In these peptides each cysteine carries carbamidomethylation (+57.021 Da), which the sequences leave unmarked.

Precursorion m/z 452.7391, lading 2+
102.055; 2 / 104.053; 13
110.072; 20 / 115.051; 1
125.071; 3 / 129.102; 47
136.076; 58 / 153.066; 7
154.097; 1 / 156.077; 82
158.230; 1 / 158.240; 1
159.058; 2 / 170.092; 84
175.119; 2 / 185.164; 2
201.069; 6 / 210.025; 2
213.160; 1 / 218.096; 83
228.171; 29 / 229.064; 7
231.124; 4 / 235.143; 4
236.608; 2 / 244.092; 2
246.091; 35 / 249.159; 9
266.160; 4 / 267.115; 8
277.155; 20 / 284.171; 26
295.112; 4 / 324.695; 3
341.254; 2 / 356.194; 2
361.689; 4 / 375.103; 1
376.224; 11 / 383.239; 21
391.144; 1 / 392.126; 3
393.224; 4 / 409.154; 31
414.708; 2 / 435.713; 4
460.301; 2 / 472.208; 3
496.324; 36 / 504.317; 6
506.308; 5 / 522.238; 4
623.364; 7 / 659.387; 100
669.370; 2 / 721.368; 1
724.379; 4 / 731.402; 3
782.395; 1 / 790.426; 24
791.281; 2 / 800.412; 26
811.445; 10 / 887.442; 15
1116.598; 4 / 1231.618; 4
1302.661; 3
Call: NMYIVKH, 99%
Mods: none
Precursor error: -0.0 ppm
Explained intensity: 69%
Cleavages seen: 6 of 6
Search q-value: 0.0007
From protein: Periplasmic oligopeptide-binding protein OppA (oppA, P23843)
Location: 537-543
Stretches of unproven order: none
Ions assigned:
ion	m/z
imm. M	104.053
imm. H	110.072
imm. Y	136.076
y1	156.077
int(IV-CO)	185.164
int(IV)	213.160
a2	218.096
int(VK)	228.171
b2-NH3	229.064
b2	246.091
int(YI-CO)	249.159
y2-H2O	266.160
int(MY-CO)	267.115
int(YI)	277.155
y2	284.171
int(MY)	295.112
int(IVK)	341.254
int(YIV)	376.224
y3	383.239
b3-H2O	391.144
b3-NH3	392.126
b3	409.154
y4	496.324
int(YIVK)	504.317
b4	522.238
y5	659.387
y6	790.426

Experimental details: The biological source of the sample is Escherichia coli. Recorded for this sample: strain: chi1488 (minicell-producing); material: minicells (cell poles); extract: anti-GFP pull-down of MS2-GFP-bound RNA, on-bead tryptic digest. The digestion used trypsin. Spectra from Q Exactive Plus. These are deconvoluted peaks, so an ion of higher charge, the precursor included, can appear at its 1+ m/z.